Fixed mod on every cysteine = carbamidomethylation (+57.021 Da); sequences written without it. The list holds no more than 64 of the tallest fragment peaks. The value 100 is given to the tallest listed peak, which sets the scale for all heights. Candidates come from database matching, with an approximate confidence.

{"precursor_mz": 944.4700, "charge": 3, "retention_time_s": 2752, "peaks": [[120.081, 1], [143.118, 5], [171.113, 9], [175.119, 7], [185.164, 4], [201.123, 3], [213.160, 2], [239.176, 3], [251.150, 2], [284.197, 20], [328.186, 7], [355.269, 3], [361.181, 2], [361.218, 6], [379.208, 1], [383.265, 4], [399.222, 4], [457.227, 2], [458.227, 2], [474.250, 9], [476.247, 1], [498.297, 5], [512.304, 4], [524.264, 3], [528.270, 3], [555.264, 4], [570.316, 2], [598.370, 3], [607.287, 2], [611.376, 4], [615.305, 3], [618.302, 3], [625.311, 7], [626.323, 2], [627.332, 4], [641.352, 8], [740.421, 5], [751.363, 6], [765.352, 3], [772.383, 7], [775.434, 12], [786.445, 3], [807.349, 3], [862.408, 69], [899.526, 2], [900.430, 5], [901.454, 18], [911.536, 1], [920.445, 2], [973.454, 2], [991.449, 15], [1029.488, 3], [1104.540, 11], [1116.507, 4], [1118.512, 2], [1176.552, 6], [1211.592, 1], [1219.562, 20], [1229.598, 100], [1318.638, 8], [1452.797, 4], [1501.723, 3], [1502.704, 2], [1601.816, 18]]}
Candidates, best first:
1. (+43.01)-NEASGGRYVPRAVLVDLEPGTMDSVR (0.90)
Mods: carbamylation on the N-terminus; Molecular formula: C119H195N37O41S; Monoisotopic mass: 2830.4032 Da; Explained intensity: 39%; Cleavages seen: 11 of 25; Taxon: Homo sapiens; Neutral mass: 2830.388 Da; Order not fixed by the main ion series: N1-R11, A12-L14, G20-T21, S24-V25
Fragment matches: 175.119 [y1], 284.197 [int AVL], 328.186 [int LVD], 361.218 [y3], 383.265 [int AVLV], 457.227 [int VDLE], 476.247 [y4], 607.287 [y5], 765.352 [y7], 862.408 [y8], 991.449 [y9], 1104.540 [y10], 1219.562 [y11], 1318.638 [y12], 1601.816 [y15]

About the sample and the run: organism=Homo sapiens. Dissociation method: HCD.